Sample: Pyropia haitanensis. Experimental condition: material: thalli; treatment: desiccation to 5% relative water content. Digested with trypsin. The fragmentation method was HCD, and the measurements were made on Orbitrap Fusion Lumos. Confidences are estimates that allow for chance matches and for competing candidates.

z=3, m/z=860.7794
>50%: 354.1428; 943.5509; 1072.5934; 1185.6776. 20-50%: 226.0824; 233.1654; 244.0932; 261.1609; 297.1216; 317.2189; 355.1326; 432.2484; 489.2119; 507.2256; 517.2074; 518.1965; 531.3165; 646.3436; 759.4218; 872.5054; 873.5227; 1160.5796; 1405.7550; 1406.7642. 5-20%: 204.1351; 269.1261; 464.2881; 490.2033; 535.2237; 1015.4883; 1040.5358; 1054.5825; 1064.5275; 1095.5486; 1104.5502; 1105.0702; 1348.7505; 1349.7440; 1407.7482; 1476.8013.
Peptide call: FLLQEETREELKEEVQDFLGK
Reliability: good
Close rivals: none close
Calculated monoisotopic mass: 2579.3119 Da
Precursor mass error: +1.7 ppm
Matched intensity: 15%
Bonds covered: 5 of 20
Peaks accounted for:
- 204.1351: y2
- 233.1654: a2
- 261.1609: b2
- 317.2189: y3
- 464.2881: y4
- 1064.5275: y9
- 1160.5796: y19^2+
Likely co-fragmented peptide: ENAGYIEALLDVDAVK/2 at m/z 860.45, with b2 244.0932, y4 432.2484, y5 531.3165, y6 646.3436, y7 759.4218, y8 872.5054, y9 943.5509, y10 1072.5934, y11 1185.6776, y13 1405.7550, y14 1476.8013